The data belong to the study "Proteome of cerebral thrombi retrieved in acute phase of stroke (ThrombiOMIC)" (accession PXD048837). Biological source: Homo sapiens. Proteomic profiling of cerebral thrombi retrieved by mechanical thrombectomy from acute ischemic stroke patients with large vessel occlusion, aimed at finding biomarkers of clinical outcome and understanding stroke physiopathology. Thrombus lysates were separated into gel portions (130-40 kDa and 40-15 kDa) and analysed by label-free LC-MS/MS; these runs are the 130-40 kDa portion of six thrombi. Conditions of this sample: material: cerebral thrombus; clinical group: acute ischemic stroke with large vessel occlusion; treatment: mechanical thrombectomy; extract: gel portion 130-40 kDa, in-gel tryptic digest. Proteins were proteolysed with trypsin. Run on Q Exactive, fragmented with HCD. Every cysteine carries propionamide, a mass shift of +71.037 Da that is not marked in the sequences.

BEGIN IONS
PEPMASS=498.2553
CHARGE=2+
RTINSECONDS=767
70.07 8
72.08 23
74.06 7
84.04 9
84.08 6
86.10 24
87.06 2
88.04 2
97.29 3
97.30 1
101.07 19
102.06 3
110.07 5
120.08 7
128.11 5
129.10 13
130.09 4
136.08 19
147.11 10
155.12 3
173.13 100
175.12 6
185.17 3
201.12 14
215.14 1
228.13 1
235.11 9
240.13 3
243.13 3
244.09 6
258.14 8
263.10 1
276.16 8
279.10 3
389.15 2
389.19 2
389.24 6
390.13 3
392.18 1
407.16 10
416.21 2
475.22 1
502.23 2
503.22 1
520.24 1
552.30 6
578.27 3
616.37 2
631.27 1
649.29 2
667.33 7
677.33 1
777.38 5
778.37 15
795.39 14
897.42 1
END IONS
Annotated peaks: 173.13 [a2+] | 86.10 [Imm-L/I] | 72.08 [Imm-V] | 136.08 [Imm-Y] | 101.07 [Imm-Q] | 778.37 [y6-NH3+] | 795.39 [y6+] | 201.12 [b2+] | 129.10 [y1-H2O+] | 407.16 [internal QDY] | 147.11 [y1+] | 84.04 [Imm-E-H2O] | 258.14 [y2-H2O+] | 276.16 [y2+] | 74.06 [a1+] | 667.33 [y5+] | 244.09 [internal QD] | 552.30 [y4+] | 389.24 [y3+] | 84.08 [Imm-K-NH3] | 777.38 [y6-H2O+] | 130.09 [y1-NH3+] | 102.06 [Imm-E] | 279.10 [internal DY] | 243.13 [internal LE] | 88.04 [Imm-D] | 389.19 [y6-H2O++] | 215.14 [internal LE-CO] | 228.13 [internal VQ] | 392.18 [internal DYL] | 520.24 [internal QDYL]
Top hit: TVQDYLEK
Confidence in the match: 0.99
Modifications: none; Cleavages seen: 6 of 7; Source protein: Neutrophil collagenase (MMP8, P22894); Taxon: Homo sapiens; Order not fixed by the main ion series: T1-V2